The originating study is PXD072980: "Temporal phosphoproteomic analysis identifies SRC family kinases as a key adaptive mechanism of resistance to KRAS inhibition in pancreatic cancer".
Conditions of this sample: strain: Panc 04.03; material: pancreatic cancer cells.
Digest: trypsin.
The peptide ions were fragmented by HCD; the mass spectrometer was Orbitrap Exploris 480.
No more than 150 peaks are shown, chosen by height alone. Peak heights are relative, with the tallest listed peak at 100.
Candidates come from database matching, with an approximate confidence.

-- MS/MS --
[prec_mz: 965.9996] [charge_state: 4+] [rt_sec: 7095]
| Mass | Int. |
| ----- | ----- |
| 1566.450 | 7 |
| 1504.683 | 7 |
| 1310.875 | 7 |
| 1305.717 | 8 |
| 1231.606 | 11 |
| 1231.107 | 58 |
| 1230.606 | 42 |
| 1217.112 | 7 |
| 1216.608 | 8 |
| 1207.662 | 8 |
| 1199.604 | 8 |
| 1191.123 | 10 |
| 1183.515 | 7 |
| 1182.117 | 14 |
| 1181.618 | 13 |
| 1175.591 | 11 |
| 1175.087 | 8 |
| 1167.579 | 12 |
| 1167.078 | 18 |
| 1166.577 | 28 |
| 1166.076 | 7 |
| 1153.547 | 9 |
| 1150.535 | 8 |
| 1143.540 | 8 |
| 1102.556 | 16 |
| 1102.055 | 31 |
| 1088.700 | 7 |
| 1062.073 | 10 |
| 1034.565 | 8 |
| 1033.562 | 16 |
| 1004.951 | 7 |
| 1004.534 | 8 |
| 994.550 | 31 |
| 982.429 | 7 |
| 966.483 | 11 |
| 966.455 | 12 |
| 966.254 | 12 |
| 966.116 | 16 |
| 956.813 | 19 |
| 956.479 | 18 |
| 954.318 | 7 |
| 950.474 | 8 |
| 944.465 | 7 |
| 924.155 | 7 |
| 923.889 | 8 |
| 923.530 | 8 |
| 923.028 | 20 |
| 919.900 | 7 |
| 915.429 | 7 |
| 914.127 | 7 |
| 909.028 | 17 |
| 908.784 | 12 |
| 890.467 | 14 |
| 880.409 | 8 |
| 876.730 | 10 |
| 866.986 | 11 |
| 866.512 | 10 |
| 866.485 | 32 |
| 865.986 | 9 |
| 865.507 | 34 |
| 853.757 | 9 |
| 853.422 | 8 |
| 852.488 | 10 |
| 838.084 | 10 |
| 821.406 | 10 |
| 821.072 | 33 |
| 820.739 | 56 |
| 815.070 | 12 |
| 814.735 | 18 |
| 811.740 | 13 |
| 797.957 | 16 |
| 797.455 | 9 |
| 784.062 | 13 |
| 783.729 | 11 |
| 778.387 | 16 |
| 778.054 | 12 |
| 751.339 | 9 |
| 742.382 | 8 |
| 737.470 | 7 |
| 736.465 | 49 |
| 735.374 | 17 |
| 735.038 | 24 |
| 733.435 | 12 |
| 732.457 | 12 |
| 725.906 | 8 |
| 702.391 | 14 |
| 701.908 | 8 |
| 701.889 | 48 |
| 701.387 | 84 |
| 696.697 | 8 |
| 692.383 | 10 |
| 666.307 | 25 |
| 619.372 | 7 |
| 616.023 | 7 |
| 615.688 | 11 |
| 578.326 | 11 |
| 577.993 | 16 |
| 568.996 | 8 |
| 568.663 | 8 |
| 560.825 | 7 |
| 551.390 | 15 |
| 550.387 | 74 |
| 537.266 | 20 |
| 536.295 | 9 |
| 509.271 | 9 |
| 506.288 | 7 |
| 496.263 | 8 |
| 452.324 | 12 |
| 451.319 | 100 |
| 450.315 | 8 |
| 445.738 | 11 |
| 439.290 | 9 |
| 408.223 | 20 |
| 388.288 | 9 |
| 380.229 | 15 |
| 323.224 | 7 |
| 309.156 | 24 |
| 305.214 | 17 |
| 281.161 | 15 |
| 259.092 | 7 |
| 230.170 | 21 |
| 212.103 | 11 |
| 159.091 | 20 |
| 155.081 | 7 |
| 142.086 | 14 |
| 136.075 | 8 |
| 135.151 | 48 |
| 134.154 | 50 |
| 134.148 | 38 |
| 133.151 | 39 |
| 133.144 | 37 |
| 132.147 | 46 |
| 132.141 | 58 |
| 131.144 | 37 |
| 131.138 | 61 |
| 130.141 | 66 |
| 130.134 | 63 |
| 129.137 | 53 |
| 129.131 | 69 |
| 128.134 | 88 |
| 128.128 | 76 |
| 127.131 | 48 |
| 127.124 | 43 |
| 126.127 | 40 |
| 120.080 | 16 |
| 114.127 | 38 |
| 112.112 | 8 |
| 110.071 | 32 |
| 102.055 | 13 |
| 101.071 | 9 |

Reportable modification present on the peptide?
Yes. On the peptide: a TMTpro tag on the N-terminus, a TMTpro tag on K7, phosphorylation on Y11 and a TMTpro tag on K23.

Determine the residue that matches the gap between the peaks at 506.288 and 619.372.
The spacing comes out at 113.084. That corresponds to leucine or isoleucine (L/I), residue mass 113.084.

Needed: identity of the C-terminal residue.
The residue is lysine (K).

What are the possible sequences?
[+304.2071]-SNILWDK[+304.2071]EHIY[+79.9663]DEQPPNVEEWVK[+304.2071]
Conf.: very strong

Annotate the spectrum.
| m/z | ion |
|---|---|
| 451.319 | y1 |
| 128.134 | reporter |
| 701.387 | y9^2+ |
| 128.128 | reporter |
| 550.387 | y2 |
| 129.131 | reporter |
| 130.141 | reporter |
| 130.134 | reporter |
| 131.138 | reporter |
| 132.141 | reporter |
| 1231.107 | b14^2+ 13C |
| 820.739 | b14^3+ |
| 129.137 | reporter |
| 134.154 | reporter |
| 736.465 | y3 |
| 127.131 | reporter |
| 135.151 | reporter |
| 701.889 | y9^2+ 13C |
| 132.147 | reporter |
| 127.124 | reporter |
| 1230.606 | b14^2+ |
| 126.127 | reporter |
| 133.151 | reporter |
| 134.148 | reporter |
| 131.144 | reporter |
| 133.144 | reporter |
| 865.507 | y4 |
| 821.072 | b14^3+ 13C |
| 110.071 | Imm-H |
| 866.485 | b9^2+ |
| 994.550 | y5 |
| 1102.055 | b12^2+ |
| 1166.577 | b13^2+ |
| 666.307 | PPNVEE internal |
| 735.038 | b12^3+ |
| 309.156 | PPN internal |
| 159.091 | Imm-W |
| 408.223 | PPNV internal |
| 537.266 | PPNVE internal |
| 923.028 | b10^2+ |
| 956.813 | b18^3+ 13C |
| 956.479 | b18^3+ |
| 1167.078 | b13^2+ 13C |
| 305.214 | cleaved tag |
| 735.374 | b12^3+ 13C |
| 1102.556 | b12^2+ 13C |
| 577.993 | b9^3+ |
| 778.387 | b13^3+ 13C |
| 1033.562 | b6 |
| 797.957 | b8^2+ |
| 551.390 | y2 13C |
| 702.391 | y9^2+ 13C2 |
| 102.055 | Imm-E |
| 733.435 | b7^2+ |
| 732.457 | b4 |
| 1167.579 | b13^2+ 13C2 |
| 778.054 | b13^3+ |
| 452.324 | y1 13C |
| 578.326 | b9^3+ 13C |
| 866.986 | b9^2+ 13C |
| 212.103 | PN internal |
| 1231.606 | b14^2+ 13C2 |
| 615.688 | b10^3+ |
| 821.406 | b14^3+ 13C2 |
| 692.383 | y9-H2O^2+ |
| 866.512 | y4 13C |
| 101.071 | Imm-Q |
| 1034.565 | b6 13C |
| 923.530 | b10^2+ 13C |
| 1207.662 | y7 |
| 696.697 | b11^3+ |
| 136.075 | Imm-Y |
| 616.023 | b10^3+ 13C |
| 737.470 | y3 13C |
| 619.372 | b3 |
| 506.288 | b2 |
| 259.092 | EE internal |

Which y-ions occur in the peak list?
y1, y2, y3, y4, y5, y7 and y9.